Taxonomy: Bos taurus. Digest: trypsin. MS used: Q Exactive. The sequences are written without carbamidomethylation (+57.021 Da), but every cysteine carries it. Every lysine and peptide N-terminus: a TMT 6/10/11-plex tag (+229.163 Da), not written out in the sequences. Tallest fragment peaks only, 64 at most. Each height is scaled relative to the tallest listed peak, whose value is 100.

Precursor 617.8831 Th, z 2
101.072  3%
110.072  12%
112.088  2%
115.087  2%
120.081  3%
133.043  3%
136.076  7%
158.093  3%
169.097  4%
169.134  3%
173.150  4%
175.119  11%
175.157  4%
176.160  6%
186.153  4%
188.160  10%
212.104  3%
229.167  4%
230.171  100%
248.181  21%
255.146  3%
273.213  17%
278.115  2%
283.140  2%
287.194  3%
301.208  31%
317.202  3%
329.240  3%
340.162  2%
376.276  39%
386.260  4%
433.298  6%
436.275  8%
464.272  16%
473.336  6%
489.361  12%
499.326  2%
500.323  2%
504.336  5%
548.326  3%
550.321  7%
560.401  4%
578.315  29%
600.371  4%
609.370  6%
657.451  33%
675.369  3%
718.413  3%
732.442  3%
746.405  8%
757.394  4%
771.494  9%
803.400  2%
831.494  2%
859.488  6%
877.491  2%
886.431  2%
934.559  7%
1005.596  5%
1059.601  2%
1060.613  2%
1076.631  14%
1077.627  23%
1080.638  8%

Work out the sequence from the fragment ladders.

The neutral mass of the precursor (m/z 617.8831, 2+) is 1233.752 Da.

For the y series, read from the C-terminus and start from water plus a proton (19.018):
y1 376.276: +357.258 = K(+229.16)
y2 489.361: +113.085 = L/I
y3 560.401: +71.040 = A
y4 657.451: +97.050 = P
y5 771.494: +114.043 = N
y6 934.559: +163.065 = Y
Intact peptide (MH+) less the final y ion: 300.20 = A with the terminal +229.16

From the N-terminus, the b series, with one proton (1.007) as its origin:
b1 301.208: +300.201 = A with the terminal +229.16
b2 464.272: +163.064 = Y
b3 578.315: +114.043 = N
b4 675.369: +97.054 = P
b5 746.405: +71.036 = A
b6 859.488: +113.083 = L/I
From: last b ion; to: whole peptide (MH+ - H2O); difference: 357.26 = K(+229.16)

The spectrum matches AYNPALK, whose calculated mass is 1233.749 Da. Caveat: nothing in these steps tells L from I.

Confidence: near certain, 99%
What each peak is:
376.276,y1
489.361,y2
560.401,y3
657.451,y4
771.494,y5
934.559,y6
301.208,b1
464.272,b2
578.315,b3
675.369,b4
746.405,b5
859.488,b6
273.213,a1
436.275,a2
550.321,a3
718.413,a5
831.494,a6
609.370,precursor-NH3²⁺
169.097,int PA
212.104,int NP
278.115,int YN
283.140,int NPA
136.076,Imm-Y
230.171,intact tag